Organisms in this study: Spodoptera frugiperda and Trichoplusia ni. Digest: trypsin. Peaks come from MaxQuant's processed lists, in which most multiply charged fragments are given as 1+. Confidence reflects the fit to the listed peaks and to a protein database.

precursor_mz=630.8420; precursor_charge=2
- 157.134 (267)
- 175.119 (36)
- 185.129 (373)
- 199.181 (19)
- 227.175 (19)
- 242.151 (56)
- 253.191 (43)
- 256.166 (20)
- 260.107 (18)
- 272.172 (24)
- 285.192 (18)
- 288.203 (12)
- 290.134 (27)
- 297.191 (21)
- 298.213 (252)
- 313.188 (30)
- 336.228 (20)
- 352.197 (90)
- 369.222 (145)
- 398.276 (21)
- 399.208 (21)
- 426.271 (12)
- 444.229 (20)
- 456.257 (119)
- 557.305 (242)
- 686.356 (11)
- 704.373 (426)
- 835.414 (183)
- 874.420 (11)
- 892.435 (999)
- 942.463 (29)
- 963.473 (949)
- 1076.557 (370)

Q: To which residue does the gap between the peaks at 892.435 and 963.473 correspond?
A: That is a gap of 71.038, so it matches alanine (A) (residue mass 71.037).

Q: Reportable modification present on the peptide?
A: Negative.

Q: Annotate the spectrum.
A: 175.119 y(1) +R, 272.172 y(2) +P, 369.222 y(3) +P, 456.257 y(4) +S, 835.414 y(7) +MFT, 892.435 y(8) +G, 963.473 y(9) +A, 1076.557 y(10) +L, 185.129 b(2) +AL, 298.213 b(3) +L, 426.271 b(5) +AG, 352.197 y(3)-NH3, 874.420 y(8)-H2O, 157.134 a(2), 398.276 a(5), 199.181 LL-CO internal, 227.175 LL internal, 242.151 LAG internal, 260.107 AGM internal

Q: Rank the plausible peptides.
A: ALLAGMFTSPPR (prob. 0.99)

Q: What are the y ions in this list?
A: y1, y2, y3, y4, y7, y8, y9 and y10.

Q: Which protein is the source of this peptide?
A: Serine/threonine-protein phosphatase 6 regulatory subunit 3-A-like (LOC113500187, A0A7E5W7U5, Trichoplusia ni), residues 331 to 342 (shared; other genes: 1).

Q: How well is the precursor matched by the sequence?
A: From the calculated m/z, 630.8421, an error of -0.1 ppm follows.

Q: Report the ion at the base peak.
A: m/z 892.435 is due to y(8), that is, the last 8 residues (GMFTSPPR), charge 1+.